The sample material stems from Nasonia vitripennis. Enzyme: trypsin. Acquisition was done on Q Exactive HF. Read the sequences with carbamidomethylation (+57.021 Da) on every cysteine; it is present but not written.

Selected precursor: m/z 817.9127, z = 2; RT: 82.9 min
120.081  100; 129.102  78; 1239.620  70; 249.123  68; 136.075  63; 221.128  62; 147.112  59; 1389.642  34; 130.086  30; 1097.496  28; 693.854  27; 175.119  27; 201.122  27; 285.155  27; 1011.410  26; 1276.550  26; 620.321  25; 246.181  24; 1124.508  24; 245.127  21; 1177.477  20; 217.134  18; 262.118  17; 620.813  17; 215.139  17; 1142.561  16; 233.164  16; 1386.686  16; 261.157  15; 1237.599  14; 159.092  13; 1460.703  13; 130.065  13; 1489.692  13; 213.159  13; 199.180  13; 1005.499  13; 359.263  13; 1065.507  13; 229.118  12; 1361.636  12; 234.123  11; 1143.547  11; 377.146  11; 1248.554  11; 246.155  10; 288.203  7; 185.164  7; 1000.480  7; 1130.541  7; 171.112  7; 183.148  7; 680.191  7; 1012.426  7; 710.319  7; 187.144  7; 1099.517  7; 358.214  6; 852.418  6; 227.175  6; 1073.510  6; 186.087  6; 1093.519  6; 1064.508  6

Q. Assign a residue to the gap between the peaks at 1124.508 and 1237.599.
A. Gap of 113.091 observed, consistent with residue mass 113.084 for leucine or isoleucine (L/I).

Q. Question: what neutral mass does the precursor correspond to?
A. Take the m/z, subtract 1.00728, multiply what remains by 2, and you get 1633.811 Da.

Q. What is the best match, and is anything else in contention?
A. NAVLLLADDAGFEMR
Probability correct: 0.99

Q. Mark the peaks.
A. {"120.081": "immonium F", "175.119": "y1", "186.087": "b2", "285.155": "b3", "710.319": "y6", "1011.410": "y9", "1124.508": "y10", "1237.599": "y11", "1460.703": "b14"}

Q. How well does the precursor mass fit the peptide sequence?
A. A theoretical m/z of 817.9140 puts the error at -1.6 ppm.